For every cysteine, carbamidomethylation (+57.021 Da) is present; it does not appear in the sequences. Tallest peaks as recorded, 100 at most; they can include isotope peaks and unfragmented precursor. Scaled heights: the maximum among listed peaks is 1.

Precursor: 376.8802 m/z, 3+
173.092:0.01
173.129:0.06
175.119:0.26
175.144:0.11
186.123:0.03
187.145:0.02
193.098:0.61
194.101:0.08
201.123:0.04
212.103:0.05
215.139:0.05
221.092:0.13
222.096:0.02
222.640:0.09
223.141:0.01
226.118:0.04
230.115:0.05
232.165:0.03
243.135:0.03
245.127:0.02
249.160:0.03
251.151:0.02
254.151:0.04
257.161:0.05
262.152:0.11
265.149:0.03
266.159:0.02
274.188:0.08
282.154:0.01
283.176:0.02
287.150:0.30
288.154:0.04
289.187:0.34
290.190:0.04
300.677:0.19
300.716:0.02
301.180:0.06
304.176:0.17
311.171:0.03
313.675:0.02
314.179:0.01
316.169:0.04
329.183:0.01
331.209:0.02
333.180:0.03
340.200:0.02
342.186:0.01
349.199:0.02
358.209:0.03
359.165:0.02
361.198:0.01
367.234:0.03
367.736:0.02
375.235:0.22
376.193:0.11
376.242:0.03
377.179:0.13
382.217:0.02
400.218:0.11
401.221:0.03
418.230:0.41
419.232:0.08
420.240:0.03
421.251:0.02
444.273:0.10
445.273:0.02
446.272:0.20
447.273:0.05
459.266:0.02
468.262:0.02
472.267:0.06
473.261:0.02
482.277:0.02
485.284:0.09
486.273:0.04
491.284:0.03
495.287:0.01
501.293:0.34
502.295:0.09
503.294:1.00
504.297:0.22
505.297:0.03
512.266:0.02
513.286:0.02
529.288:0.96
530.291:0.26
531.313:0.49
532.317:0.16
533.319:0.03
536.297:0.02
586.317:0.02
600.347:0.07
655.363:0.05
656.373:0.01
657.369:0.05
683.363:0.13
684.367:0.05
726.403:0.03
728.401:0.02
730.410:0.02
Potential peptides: {"FRPAGPGATVR": "99%"}
Mods: none; Precursor error: -1.1 ppm; Intensity explained: 59%; Bond coverage: 10 of 10; Source protein: NAD(P)(+)--arginine ADP-ribosyltransferase (ART1, M3YG52); Position in protein: 185-195; Observed mass: 1127.619 Da; Order not fixed by the main ion series: none
Fragment ions: internal AT at 173.092, internal TV-28 at 173.129, y1 at 175.119, internal TV at 201.123, internal GPG at 212.103, internal PAG at 226.118, internal GAT at 230.115, y2-17 at 257.161, b5(2+) at 265.149, y2 at 274.188, b2-17 at 287.150, b2-17 M+1 at 288.154, y6(2+) at 300.677, y6(2+) M+1 at 301.180, b2 at 304.176, b6(2+) at 313.675, b6(2+) M+1 at 314.179, internal GATV at 329.183, b7-18(2+) at 333.180, b7(2+) at 342.186, y3-17 at 358.209, y3 at 375.235, y3 M+1 at 376.242, internal RPAG at 382.217, a4 at 444.273, a4 M+1 at 445.273, y4 at 446.272, y4 M+1 at 447.273, b4 at 472.267, y10-18(2+) at 482.277, y5-18 at 485.284, y10(2+) at 491.284, a5 at 501.293, a5 M+1 at 502.295, y5 at 503.294, y5 M+1 at 504.297, y5 M+2 at 505.297, b5-17 at 512.266, b5 at 529.288, b5 M+1 at 530.291, y6 at 600.347, y7 at 657.369, b7 at 683.363, b7 M+1 at 684.367, y8 at 728.401

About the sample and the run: Sample: Mustela nigripes. Semen from wild and captive black-footed ferrets kept on different diets (wild prairie dog diet, control horsemeat diet, vitamin E supplemented diet, carcass diet) was profiled by proteomics and transcriptomics to explore links between diet, captivity and fertility. For proteomics, semen from animals of the same diet group was pooled because protein amounts were small. Sample details: material: semen (pooled by diet group); method: C18 nanoLC 60 min, Orbitrap Exploris 480, data-dependent acquisition. Proteins were cut into peptides with trypsin.